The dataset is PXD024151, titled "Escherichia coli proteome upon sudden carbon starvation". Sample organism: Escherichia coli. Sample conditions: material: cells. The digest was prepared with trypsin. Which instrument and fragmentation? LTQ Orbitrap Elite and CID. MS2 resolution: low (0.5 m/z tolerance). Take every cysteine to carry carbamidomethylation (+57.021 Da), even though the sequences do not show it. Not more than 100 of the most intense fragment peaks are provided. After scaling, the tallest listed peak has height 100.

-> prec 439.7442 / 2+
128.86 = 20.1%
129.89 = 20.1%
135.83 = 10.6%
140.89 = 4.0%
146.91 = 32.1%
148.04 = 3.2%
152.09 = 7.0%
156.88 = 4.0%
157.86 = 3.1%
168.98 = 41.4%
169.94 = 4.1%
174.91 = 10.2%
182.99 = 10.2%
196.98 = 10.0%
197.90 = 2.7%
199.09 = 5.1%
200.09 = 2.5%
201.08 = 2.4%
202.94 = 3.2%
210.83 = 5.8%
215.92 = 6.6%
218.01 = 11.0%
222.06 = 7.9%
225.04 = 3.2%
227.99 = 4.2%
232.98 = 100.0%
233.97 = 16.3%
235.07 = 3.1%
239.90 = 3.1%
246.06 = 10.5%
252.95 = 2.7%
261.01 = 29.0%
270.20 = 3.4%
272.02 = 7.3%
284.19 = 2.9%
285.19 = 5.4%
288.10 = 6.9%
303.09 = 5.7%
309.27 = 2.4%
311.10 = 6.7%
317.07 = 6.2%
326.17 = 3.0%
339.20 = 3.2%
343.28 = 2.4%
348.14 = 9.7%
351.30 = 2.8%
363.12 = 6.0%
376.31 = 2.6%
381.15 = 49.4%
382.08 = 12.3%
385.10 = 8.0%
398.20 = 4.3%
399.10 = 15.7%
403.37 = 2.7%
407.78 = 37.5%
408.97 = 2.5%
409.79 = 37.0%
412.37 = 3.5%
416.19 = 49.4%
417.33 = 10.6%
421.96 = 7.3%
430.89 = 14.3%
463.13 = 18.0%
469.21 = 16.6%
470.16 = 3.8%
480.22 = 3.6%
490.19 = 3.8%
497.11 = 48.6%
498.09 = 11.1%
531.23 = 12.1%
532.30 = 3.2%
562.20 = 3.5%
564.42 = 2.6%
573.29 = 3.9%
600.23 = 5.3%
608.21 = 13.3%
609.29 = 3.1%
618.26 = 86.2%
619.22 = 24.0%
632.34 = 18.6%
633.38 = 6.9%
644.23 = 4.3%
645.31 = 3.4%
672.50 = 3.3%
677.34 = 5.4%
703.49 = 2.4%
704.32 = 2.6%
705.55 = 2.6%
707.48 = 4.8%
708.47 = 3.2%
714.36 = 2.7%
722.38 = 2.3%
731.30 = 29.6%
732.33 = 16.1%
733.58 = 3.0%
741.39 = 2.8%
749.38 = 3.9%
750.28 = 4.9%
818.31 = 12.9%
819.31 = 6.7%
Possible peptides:
1. M[+15.9949]ISDIRK, 0.99
Modified residues: oxidation on M1
Theoretical neutral mass: 877.4691 Da
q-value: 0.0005
Source protein: Ribosome-recycling factor (frr, P0A807)
Position in protein: 1-7
Species: Escherichia coli
Measured neutral mass: 877.474 Da
Order not shown by the fragments: none
Matched peaks: 146.91 = y1; 303.09 = y2; 416.19 = y3; 531.23 = y4; 618.26 = y5; 731.30 = y6; 261.01 = b2; 348.14 = b3; 463.13 = b4; 732.33 = b6; 398.20 = y3-H2O; 399.10 = y3-NH3; 600.23 = y5-H2O; 232.98 = a2; 430.89 = p-H2O++; 417.33 = y3 13C; 532.30 = y4 13C; 619.22 = y5 13C